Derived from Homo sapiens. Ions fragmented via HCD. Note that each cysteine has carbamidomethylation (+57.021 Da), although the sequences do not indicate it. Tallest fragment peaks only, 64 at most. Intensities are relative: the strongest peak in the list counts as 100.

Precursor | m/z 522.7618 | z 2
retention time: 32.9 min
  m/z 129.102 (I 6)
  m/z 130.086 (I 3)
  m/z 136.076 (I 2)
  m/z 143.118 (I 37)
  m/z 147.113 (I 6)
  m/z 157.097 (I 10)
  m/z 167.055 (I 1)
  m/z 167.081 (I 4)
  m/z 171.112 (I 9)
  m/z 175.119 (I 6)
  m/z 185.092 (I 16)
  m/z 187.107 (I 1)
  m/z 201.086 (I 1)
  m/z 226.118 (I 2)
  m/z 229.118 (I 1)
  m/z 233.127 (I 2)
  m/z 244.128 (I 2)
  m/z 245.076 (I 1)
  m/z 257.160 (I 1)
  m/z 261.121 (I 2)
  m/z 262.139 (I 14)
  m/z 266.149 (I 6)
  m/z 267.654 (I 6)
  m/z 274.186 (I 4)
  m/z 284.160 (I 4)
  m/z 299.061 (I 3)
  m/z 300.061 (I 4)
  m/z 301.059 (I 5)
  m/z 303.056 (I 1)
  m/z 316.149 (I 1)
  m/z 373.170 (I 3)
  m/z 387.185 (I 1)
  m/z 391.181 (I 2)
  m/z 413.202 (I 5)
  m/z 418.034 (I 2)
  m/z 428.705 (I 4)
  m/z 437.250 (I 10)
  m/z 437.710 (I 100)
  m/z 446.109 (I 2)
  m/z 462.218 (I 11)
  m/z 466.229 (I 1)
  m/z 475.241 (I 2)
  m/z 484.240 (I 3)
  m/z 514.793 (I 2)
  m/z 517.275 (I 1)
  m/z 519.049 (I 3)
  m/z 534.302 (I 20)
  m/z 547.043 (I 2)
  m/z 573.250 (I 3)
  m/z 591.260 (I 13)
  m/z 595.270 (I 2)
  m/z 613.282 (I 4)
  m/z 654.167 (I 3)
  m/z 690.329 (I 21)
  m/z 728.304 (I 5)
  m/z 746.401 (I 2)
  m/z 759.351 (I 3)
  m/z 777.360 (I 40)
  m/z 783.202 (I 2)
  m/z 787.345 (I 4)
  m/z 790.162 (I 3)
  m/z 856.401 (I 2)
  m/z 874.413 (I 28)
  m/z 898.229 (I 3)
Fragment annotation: 147.113: y1 +K, 262.139: y2 +D, 391.181: y3 +E, 462.218: y4 +A, 591.260: y5 +E, 690.329: y6 +V, 777.360: y7 +S, 874.413: y8 +P, 437.710: y8^2, 171.112: b2 +GL, 129.102: y1-18, 130.086: y1-17, 244.128: y2-18, 373.170: y3-18, 573.250: y5-18, 759.351: y7-18, 856.401: y8-18, 428.705: y8-18^2, 143.118: a2, 157.097: int(PS-28), 167.081: int(PS-18), 185.092: int(PS), 187.107: int(SV), 201.086: int(EA), 229.118: int(VE), 245.076: int(ED), 266.149: int(PSV-18), 284.160: int(PSV), 316.149: int(SVE), 387.185: int(SVEA), 413.202: int(PSVE), 484.240: int(PSVEA), 613.282: int(PSVEAE)
Peptide call: GLPSVEAEDK (prob. 99%)
Mods: none
Molecular formula: C44H73N11O18
Calculated mass: 1043.5135 Da
Precursor error: -4.3 ppm
Explained intensity: 77%
Bonds covered: 8 of 9
Taxon: Homo sapiens
Observed mass: 1043.509 Da
Residues the ladder does not order: G1-L2